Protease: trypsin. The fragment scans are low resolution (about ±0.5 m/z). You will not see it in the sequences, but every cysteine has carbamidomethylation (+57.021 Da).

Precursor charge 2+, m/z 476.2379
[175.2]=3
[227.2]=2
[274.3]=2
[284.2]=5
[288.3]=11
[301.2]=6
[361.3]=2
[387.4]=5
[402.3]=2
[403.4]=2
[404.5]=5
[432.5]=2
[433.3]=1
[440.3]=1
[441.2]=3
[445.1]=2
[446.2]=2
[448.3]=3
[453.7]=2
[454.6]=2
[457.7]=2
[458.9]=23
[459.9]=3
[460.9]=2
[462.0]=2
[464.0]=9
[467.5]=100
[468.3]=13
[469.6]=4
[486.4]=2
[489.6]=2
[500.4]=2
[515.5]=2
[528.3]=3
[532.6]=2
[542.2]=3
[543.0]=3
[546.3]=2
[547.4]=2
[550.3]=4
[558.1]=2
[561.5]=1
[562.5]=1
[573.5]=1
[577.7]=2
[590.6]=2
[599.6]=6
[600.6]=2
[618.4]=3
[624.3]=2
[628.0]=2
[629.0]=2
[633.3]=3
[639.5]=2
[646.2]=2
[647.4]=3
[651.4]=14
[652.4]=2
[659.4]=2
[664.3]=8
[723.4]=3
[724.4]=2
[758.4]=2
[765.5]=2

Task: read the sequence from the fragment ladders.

The precursor at m/z 476.2379, charge 2+, has a neutral mass of 950.461 Da.

Stepping through the y ions from the C-terminus, beginning from water plus a proton (19.018):
y1 175.2: +156.2 = R
y2 288.3: +113.1 = L/I
y4 550.3: +262.0 = a gap consistent with D + F, or D + M(+15.99), or M + M, or V + Y
y5 651.4: +101.1 = T
y6 765.5: +114.1 = N
From the last y ion up to MH+: 186.0 = W

Start at 1.007 (a proton) and follow the b series from the N-terminus:
b2 301.2: +300.2 = a gap consistent with H + Y, or N + W
b3 402.3: +101.1 = T
b5 664.3: +262.0 = a gap consistent with D + F, or D + M(+15.99), or M + M, or V + Y
Step from the last b ion to MH+ less water: 269.2 = a gap consistent with L/I + R

So far the sequence reads WNT[262.0 Da]LR, with masses in place of the unread parts. I and L are not distinguished.

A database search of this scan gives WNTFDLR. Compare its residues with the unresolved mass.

262.0 = FD (calculated 262.095)
Calculated mass 950.461 Da; observed 950.461 Da.

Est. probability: 0.99
Annotation:
175.2 → y1
288.3 → y2
550.3 → y4
651.4 → y5
765.5 → y6
301.2 → b2
402.3 → b3
664.3 → b5
633.3 → y5-H2O
284.2 → b2-NH3
647.4 → b5-NH3
467.5 → parent-H2O^2
652.4 → y5 M+1